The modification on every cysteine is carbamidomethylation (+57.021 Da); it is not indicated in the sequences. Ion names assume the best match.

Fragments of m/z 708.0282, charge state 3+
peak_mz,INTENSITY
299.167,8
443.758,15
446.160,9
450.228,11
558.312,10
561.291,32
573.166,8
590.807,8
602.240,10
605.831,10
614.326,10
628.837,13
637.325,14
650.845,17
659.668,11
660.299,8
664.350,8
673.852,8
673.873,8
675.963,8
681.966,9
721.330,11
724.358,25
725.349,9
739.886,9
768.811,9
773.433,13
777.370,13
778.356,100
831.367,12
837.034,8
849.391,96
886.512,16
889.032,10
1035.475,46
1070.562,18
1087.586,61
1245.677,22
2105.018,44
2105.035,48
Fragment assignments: y8+ = 778.356, y9+ = 849.391, b11+ = 1087.586, y10+ = 1035.475, b11-NH3+ = 1070.562, b9+ = 886.512, b9++ = 443.758, b8+ = 773.433, y4+ = 450.228, y7+ = 721.330, b13-NH3++ = 664.350
Best candidate: FGVKGGLNLSNWAGGDVSDTK
Reliability: probable
Modifications: none
Chemical formula: C93H144N26O31
Error: +6.4 ppm
Bonds covered: 7 of 20
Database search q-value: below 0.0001
Taxon: Flavobacterium johnsoniae

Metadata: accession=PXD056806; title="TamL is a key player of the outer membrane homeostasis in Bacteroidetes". Sampled organism(s): Flavobacterium johnsoniae. Experimental condition: medium: CYE medium. Proteolytic enzyme: trypsin. Instrument used: timsTOF Pro.